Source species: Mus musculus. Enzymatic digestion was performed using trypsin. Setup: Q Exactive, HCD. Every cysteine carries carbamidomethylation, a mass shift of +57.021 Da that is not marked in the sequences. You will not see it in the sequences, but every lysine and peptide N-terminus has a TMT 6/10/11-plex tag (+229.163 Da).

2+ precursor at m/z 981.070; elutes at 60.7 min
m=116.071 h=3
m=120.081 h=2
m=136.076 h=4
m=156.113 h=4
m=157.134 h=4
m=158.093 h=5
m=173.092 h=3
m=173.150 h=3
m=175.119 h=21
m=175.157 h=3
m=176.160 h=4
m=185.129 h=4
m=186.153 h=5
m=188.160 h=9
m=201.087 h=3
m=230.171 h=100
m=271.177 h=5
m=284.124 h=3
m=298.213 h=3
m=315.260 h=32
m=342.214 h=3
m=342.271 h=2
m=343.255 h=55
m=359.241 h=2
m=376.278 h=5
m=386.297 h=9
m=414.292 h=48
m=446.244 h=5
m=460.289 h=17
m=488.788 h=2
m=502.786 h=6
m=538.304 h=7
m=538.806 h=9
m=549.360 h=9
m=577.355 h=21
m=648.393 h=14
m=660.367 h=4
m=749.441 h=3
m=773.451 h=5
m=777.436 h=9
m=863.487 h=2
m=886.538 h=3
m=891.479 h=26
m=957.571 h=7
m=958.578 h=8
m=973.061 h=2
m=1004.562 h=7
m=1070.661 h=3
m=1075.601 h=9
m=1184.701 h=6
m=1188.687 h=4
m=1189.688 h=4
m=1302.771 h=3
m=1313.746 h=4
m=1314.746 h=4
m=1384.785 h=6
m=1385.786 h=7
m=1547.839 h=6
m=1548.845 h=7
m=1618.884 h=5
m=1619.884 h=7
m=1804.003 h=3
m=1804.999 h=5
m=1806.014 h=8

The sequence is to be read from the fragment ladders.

The neutral mass of the precursor (m/z 981.070, 2+) is 1960.125 Da.

y series, read from the C-terminus, starting from water plus a proton (19.018):
y1 175.119: +156.101 = R
y3 359.241: +184.122 = a gap that could be A + L/I
y4 460.289: +101.048 = T
y6 660.367: +200.078 = a gap that could be A + E
y7 773.451: +113.084 = L/I
y8 886.538: +113.087 = L/I
y9 957.571: +71.033 = A
y10 1070.661: +113.090 = L/I
y11 1184.701: +114.040 = N
y12 1313.746: +129.045 = E
y13 1384.785: +71.039 = A
y14 1547.839: +163.054 = Y
y15 1618.884: +71.045 = A
Going from the last y ion to the whole peptide (MH+): 342.25 = L/I with the terminal +229.16

b ladder (N-terminus first), start = proton (1.007):
b1 343.255: +342.248 = L/I with the terminal +229.16
b2 414.292: +71.037 = A
b3 577.355: +163.063 = Y
b4 648.393: +71.038 = A
b5 777.436: +129.043 = E
b6 891.479: +114.043 = N
b7 1004.562: +113.083 = L/I
b8 1075.601: +71.039 = A
b9 1188.687: +113.086 = L/I

Result: LAYAENLALL[200.078]T[184.122]R, incomplete where a mass is shown. L is written for L/I.

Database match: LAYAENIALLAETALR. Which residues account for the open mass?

Gap 200.078 -> AE (200.080)
Gap 184.122 -> AL (184.121)
The whole peptide comes to 1960.120 Da, against 1960.125 measured.

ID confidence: confident, 99%
Fragment annotation:
136.076  imm. Y
157.134  int IA-CO
158.093  y1-NH3
173.092  int TA
175.119  y1
185.129  int IA
201.087  int AE
230.171  cleaved tag
271.177  y2-NH3
298.213  int IAL
315.260  a1
342.214  y3-NH3
343.255  b1
359.241  y3
386.297  a2
414.292  b2
460.289  y4
549.360  a3
577.355  b3
648.393  b4
660.367  y6
749.441  a5
773.451  y7
777.436  b5
863.487  a6
886.538  y8
891.479  b6
957.571  y9
958.578  y9 isotope
1004.562  b7
1070.661  y10
1075.601  b8
1184.701  y11
1188.687  b9
1189.688  b9 isotope
1313.746  y12
1314.746  y12 isotope
1384.785  y13
1385.786  y13 isotope
1547.839  y14
1548.845  y14 isotope
1618.884  y15
1619.884  y15 isotope